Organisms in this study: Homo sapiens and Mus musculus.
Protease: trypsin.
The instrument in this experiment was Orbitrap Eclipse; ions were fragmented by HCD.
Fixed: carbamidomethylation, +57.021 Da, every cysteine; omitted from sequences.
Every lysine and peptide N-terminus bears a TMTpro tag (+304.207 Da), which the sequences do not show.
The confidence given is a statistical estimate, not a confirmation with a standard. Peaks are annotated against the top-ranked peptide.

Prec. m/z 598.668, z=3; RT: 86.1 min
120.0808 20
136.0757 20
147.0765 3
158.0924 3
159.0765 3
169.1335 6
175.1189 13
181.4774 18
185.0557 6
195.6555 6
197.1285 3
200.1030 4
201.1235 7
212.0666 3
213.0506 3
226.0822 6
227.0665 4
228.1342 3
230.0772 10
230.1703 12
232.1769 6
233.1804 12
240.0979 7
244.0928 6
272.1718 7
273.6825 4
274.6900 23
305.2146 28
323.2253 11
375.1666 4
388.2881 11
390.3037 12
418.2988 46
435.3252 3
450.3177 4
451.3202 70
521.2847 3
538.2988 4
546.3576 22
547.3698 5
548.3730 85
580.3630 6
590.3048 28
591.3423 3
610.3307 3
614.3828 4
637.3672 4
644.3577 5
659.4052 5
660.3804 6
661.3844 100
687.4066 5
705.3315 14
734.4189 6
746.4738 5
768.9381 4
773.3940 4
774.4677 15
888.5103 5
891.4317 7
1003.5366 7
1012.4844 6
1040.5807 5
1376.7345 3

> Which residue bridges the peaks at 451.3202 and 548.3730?
The separation is 97.0528, consistent with proline (P) at residue mass 97.0528.

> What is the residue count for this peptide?
Number of residues: 10.

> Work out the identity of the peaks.
y1 +K	451.3202
y2 +P	548.3730
y2++	274.6900
b1 +I	418.2988
b2 +Q	546.3576
b3 +D	661.3844
b4 +I	774.4677
b5 +N	888.5103
b6 +D	1003.5366
y3-H2O	659.4052
b3-NH3	644.3577
a1	390.3037
a4	746.4738
IN internal	228.1342
ND internal	230.0772
QD internal	244.0928
tag ion	305.2146

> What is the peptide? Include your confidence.
IQDINDNEPK, almost certain, 99%

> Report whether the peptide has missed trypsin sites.
The peptide contains none.

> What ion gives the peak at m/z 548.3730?
m/z 548.3730 corresponds to y2, i.e. the last 2 residues (PK), charge 1+.